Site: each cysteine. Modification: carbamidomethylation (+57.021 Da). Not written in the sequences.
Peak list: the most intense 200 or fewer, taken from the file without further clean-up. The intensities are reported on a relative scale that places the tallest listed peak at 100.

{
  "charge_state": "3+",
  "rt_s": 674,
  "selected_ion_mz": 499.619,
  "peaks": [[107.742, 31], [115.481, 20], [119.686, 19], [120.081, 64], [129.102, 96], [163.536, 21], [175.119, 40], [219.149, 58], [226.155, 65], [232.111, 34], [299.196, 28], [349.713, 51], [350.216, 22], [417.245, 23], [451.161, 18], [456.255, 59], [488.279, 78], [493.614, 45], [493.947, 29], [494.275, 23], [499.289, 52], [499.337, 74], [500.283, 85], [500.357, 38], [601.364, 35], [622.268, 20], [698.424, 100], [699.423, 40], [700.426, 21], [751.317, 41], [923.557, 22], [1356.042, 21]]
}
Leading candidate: QTESKPKPIALER (confidence 0.99)
Calculated mass: 1495.8358 Da
Source protein: Fatty acid synthase subunit beta (ASPBRDRAFT_194025, A0A1L9UV02)
Protein positions: 1978-1990
Residues the ladder does not order: Q1-K5, P6-K7, L11-E12
Peaks accounted for:
- 175.119: y1
- 417.245: y3
- 488.279: y4
- 601.364: y5
- 698.424: y6
- 349.713: y6^2
- 923.557: y8
- 493.614: precursor-18^3
- 350.216: y6^2 isotope
- 493.947: precursor-18^3 isotope
- 699.423: y6 isotope
- 700.426: y6 2nd isotope

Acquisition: Species sampled: Aspergillus brasiliensis CBS 101740. Conditions of this sample: strain: CBS 101740; material: conidia; treatment: untreated control; dose: 0 J/cm2. Peptides were generated by digestion with trypsin. Run on Q Exactive HF.